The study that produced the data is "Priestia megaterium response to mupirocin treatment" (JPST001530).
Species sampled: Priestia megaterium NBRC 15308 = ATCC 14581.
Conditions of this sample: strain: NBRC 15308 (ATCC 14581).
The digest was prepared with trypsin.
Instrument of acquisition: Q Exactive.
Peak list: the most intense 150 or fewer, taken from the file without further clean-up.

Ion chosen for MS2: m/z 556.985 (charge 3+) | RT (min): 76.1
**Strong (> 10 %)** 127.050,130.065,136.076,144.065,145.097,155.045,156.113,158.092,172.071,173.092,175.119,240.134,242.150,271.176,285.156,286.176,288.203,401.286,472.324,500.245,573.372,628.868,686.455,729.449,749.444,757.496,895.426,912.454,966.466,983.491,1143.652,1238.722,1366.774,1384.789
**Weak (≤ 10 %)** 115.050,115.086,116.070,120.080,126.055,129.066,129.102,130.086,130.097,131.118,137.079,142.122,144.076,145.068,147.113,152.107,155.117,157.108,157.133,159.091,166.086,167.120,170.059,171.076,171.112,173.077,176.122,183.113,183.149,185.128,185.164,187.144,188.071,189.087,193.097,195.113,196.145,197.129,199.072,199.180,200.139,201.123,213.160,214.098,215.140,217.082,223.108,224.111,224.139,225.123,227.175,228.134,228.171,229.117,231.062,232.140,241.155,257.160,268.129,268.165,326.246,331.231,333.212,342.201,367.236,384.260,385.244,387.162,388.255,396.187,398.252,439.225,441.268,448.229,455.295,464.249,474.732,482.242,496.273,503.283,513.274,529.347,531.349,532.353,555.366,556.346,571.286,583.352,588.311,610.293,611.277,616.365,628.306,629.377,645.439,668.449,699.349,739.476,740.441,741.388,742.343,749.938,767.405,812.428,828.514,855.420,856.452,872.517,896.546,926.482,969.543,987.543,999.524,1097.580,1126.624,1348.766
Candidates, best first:
#1 GNLQIRDDALTAIIR (0.99)
Mods: none
Theoretical neutral mass: 1667.9319 Da
Bond coverage: 13 of 14
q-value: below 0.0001
Neutral mass: 1667.933 Da
Order not shown by the fragments: G1-N2
Peaks accounted for:
175.119 y1
288.203 y2
401.286 y3
472.324 y4
573.372 y5
686.455 y6
757.496 y7
872.517 y8
987.543 y9
1143.652 y10
628.868 y11++
1384.789 y12
749.444 y13++
172.071 b2
285.156 b3
912.454 b8
983.491 b9
157.108 y1-H2O
158.092 y1-NH3
271.176 y2-NH3
384.260 y3-NH3
455.295 y4-NH3
555.366 y5-H2O
668.449 y6-H2O
739.476 y7-H2O
969.543 y9-H2O
1126.624 y10-NH3
1238.722 y11-H2O
1366.774 y12-H2O
740.441 y13-H2O++
155.045 b2-NH3
268.129 b3-NH3
396.187 b4-NH3
895.426 b8-NH3
966.466 b9-NH3
144.076 a2
257.160 a3
157.133 int. AL-CO
185.128 int. AL
187.144 int. LT-CO
197.129 int. LT-H2O
199.180 int. II-CO
200.139 int. NL-CO
215.140 int. LT
227.175 int. II
228.134 int. NL
231.062 int. DD
242.150 int. LQ
387.162 int. RDD
398.252 int. QIR
500.245 int. IRDD
513.274 int. QIRD
173.077 b2 isotope
176.122 y1 isotope
Probable co-eluting peptide: TALVLIDLQK (2+, m/z 557.35): y1 147.113, b2 173.092, b3 286.176, b4 385.244, y3 388.255, y4 503.283, y5 616.365, y6 729.449, y7 828.514